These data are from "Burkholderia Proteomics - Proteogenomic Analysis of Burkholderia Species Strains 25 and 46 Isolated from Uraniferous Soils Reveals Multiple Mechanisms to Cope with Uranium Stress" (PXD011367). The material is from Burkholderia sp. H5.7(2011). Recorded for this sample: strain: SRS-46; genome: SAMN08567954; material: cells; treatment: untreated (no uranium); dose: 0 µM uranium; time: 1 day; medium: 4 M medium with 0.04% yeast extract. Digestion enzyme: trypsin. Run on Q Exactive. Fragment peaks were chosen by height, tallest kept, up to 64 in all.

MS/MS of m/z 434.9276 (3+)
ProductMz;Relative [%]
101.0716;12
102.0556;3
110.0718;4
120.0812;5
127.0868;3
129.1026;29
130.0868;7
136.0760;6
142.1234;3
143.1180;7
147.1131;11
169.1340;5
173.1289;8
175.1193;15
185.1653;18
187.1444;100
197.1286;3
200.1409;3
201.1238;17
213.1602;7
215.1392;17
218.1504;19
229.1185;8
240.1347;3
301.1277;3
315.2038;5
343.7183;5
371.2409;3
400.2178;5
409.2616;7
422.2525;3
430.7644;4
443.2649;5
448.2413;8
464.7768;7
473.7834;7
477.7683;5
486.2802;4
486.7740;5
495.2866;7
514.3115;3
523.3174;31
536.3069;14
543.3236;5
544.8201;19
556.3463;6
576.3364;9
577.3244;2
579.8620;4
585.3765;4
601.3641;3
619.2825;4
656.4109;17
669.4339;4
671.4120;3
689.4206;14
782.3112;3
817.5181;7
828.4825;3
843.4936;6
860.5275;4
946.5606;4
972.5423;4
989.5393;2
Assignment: TLVEK(carb)LKTEAK, probability 65%; or (carb)-TLVEKLKTEAK, probability 5%; or something else, probability 30%
The fragments leave the site open.
Explained peaks (top candidate): 187.1444 a2, 129.1026 y1-18, 218.1504 y2, 544.8201 y9(2+), 185.1653 internal-LV-28, 201.1238 y2-17, 215.1392 b2, 536.3069 y9-17(2+), 689.4206 y6, 147.1131 y1, 576.3364 y5, 448.2413 y4, 229.1185 internal-VE, 495.2866 y8(2+), 213.1602 internal-LV, 130.0868 y1-17, 843.4936 y7-17, 486.7740 y8-17(2+), 400.2178 internal-VEK(carb), 430.7644 y7(2+), 486.2802 y8-18(2+), 860.5275 y7, 972.5423 y8-17, 197.1286 b2-18, 102.0556 imm. E, 422.2525 y7-17(2+), 601.3641 y10(2+), 200.1409 y2-18, 671.4120 y6-18